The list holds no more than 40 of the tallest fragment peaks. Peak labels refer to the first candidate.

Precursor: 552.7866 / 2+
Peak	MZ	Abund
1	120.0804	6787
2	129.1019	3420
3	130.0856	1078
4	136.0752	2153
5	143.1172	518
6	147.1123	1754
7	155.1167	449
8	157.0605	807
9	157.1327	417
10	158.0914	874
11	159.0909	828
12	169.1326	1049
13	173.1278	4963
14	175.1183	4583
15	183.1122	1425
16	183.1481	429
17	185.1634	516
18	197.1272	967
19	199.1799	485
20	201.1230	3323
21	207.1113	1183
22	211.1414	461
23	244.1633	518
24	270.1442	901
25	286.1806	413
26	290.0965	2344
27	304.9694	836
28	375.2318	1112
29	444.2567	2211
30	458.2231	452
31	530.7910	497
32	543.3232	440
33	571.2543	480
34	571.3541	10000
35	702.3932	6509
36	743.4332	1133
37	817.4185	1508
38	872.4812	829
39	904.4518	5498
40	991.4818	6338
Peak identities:
158.0914  y1-NH3
169.1326  int. PV-CO
173.1278  a2
175.1183  y1
183.1122  b2-H2O
197.1272  int. PV
201.1230  b2
270.1442  b3-H2O
286.1806  y5(2+)
290.0965  int. SSD
375.2318  y3
571.3541  y5
702.3932  y6
817.4185  y7
904.4518  y8
991.4818  y9
Sequence: ISSDMPVSLR
Match confidence: 99%
Formula: C46H81N13O16S
Monoisotopic mass: 1103.5645 Da
Error: -5.3 ppm
Intensity explained: 64%
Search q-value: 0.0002
Protein: RING finger protein 17 (Rnf17, Q99MV7)
Protein positions: 656-665
Protein's organism: Mus musculus
Order not shown by the fragments: P6-V7, S8-L9

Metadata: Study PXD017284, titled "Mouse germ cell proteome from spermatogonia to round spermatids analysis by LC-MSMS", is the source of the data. The biological source of the sample is Mus musculus. Digest: trypsin. Instrument: Q Exactive HF (fragmentation by HCD).